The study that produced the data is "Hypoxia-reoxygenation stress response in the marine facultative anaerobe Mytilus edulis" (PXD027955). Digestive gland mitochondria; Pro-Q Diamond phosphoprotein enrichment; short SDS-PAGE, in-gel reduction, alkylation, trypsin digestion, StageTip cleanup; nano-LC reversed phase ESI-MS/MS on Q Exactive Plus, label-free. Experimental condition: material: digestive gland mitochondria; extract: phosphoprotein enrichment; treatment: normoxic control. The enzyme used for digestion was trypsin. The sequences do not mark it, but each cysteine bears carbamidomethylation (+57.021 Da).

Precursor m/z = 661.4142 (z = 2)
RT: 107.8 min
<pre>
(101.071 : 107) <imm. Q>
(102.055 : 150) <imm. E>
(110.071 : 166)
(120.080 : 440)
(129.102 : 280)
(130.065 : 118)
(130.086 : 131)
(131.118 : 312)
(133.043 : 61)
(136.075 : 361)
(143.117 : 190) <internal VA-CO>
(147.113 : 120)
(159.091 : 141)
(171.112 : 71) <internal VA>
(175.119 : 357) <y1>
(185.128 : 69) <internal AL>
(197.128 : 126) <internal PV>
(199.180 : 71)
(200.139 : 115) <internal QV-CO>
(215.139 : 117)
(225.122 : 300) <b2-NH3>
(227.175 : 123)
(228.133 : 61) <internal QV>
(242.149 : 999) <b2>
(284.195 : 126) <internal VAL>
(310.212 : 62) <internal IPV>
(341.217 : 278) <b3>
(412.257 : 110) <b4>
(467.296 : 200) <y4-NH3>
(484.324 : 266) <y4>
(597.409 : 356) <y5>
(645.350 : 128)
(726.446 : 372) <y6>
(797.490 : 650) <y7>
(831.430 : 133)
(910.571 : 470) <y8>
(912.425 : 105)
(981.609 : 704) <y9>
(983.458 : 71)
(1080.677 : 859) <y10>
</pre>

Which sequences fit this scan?
1. LQVALAEIPVIR 0.99

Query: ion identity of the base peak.
It is b2 at m/z 242.149: the first 2 residues (LQ), charge 1+.

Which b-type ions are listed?
b2, b3 and b4.

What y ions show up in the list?
y1, y4, y5, y6, y7, y8, y9 and y10.